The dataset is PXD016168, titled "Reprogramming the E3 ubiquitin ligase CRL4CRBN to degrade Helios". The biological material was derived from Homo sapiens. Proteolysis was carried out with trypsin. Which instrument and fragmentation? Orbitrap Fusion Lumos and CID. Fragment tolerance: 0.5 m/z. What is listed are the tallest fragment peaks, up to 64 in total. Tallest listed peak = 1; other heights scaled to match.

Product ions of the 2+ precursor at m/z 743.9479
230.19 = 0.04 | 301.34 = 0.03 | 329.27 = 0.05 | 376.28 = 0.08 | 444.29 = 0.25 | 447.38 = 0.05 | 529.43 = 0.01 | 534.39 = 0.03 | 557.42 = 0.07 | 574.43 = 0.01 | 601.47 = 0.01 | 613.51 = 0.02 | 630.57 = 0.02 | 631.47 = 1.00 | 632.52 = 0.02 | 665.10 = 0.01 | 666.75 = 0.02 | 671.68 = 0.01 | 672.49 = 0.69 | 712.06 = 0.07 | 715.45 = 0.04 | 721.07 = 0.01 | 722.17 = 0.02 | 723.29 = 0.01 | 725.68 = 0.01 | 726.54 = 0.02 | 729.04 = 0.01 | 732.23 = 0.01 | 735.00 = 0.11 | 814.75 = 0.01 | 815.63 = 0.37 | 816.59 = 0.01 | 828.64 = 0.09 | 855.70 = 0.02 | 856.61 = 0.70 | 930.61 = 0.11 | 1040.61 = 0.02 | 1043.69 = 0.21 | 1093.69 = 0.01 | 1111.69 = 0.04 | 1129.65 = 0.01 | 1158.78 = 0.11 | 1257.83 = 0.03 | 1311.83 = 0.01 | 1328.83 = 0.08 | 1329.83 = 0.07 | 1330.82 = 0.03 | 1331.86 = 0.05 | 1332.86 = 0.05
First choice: (+229.16)-VDLDAIPSAK(+229.16)
Est. probability: 0.99
Molecular formula: C61[13C]8H117N13[15N]2O20
Precursor mass error: +0.3 ppm
Explained intensity: 87%
Backbone bonds with an ion: 8 of 9
Species: Homo sapiens
Observed mass: 1485.881 Da
Order not shown by the fragments: A5-I6
Peak labels:
- y4, 631.47
- b6, 856.61
- b4, 672.49
- y6, 815.63
- b2, 444.29
- y8, 1043.69
- p-18^2+, 735.00
- y9, 1158.78
- y7, 930.61
- a6, 828.64
- y1, 376.28
- b3, 557.42
- b1, 329.27
- y2, 447.38
- a5, 715.45
- b9, 1111.69
- y3, 534.39
- a1, 301.34
- y4 iso1, 632.52
- y4-18, 613.51
- y5-18, 726.54
- b8, 1040.61
- b9-18, 1093.69
- a3, 529.43
- y6 iso1, 816.59